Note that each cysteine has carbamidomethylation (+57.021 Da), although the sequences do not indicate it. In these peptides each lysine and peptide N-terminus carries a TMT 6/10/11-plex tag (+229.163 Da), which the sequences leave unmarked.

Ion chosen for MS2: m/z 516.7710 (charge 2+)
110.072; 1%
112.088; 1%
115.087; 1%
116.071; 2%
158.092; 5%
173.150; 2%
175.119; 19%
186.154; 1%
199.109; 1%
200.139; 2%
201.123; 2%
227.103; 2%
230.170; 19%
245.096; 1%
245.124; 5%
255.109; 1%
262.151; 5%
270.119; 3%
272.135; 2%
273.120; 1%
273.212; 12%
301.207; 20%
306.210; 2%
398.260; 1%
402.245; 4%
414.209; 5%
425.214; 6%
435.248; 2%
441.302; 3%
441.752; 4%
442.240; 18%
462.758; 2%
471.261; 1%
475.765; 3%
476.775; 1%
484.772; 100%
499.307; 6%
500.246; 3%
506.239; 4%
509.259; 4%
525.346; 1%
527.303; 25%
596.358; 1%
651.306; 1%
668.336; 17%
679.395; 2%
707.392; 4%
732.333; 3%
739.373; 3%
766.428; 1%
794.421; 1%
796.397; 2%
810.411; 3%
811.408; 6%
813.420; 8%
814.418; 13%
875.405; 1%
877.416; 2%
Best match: APEPM(ox)SR (confidence 99%)
Molecular formula: C40[13C]4H74N11[15N]O14S | Calculated monoisotopic mass: 1031.5273 Da | Precursor error: +0.2 ppm | Share of listed intensity explained: 71% | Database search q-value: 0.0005
Identified fragments: parent-CH4SO 2+ = 484.772, b3 = 527.303, b1 = 301.207, tag ion = 230.170, y1 = 175.119, y4-CH4SO = 442.240, y6-CH4SO = 668.336, a1 = 273.212, a3 = 499.307, y2-NH3 = 245.124, y2 = 262.151, y1-NH3 = 158.092, y4 = 506.239, b5-CH4SO = 707.392, y6 = 732.333, b2 = 398.260, Imm-R-NH3 = 112.088, b6-CH4SO = 794.421

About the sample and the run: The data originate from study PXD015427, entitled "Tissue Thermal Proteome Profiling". Taxonomy: Rattus norvegicus. Proteins were subjected to digestion with trypsin. Fragment spectra were generated by HCD and measured on Q Exactive.